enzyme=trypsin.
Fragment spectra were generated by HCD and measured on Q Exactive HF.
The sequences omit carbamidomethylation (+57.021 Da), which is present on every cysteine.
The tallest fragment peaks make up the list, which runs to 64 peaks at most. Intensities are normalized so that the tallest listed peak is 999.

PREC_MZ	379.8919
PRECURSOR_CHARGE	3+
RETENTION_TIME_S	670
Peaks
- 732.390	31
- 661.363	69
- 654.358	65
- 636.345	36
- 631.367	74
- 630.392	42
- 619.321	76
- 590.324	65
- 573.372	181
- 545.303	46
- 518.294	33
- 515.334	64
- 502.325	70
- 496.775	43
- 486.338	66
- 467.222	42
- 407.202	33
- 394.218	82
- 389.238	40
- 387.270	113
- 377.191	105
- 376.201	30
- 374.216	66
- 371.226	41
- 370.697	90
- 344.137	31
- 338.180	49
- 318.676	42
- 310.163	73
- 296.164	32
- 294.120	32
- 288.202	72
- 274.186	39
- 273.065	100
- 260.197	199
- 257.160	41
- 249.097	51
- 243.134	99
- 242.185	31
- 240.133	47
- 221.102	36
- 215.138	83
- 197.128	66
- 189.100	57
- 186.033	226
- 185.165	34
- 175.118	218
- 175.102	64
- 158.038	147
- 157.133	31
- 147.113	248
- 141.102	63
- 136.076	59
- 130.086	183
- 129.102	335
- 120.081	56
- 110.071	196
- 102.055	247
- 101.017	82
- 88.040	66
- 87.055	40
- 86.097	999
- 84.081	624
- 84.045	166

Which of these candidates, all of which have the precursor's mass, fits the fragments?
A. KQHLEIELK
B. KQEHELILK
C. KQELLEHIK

A. b and y ions matched in the spectrum: 9 for A, 3 for B and 3 for C.

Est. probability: 0.99
Peaks accounted for: {"84.045": "E-H2O immonium", "84.081": "K-NH3 immonium", "86.097": "L/I immonium", "102.055": "E immonium", "110.071": "H immonium", "120.081": "b(2)-H2O++", "129.102": "y(1)-H2O", "130.086": "y(1)-NH3", "147.113": "y(1)", "189.100": "b(3)-NH3++", "215.138": "LE-CO internal", "240.133": "b(2)-NH3", "242.185": "y(2)-H2O", "243.134": "LE internal", "257.160": "b(2)", "260.197": "y(2)", "310.163": "b(5)-NH3++", "318.676": "b(5)++", "371.226": "y(3)-H2O", "374.216": "prec-NH3+++", "377.191": "b(3)-NH3", "389.238": "y(3)", "394.218": "b(3)", "496.775": "y(8)-NH3++", "502.325": "y(4)", "619.321": "b(5)-NH3", "631.367": "y(5)", "636.345": "b(5)"}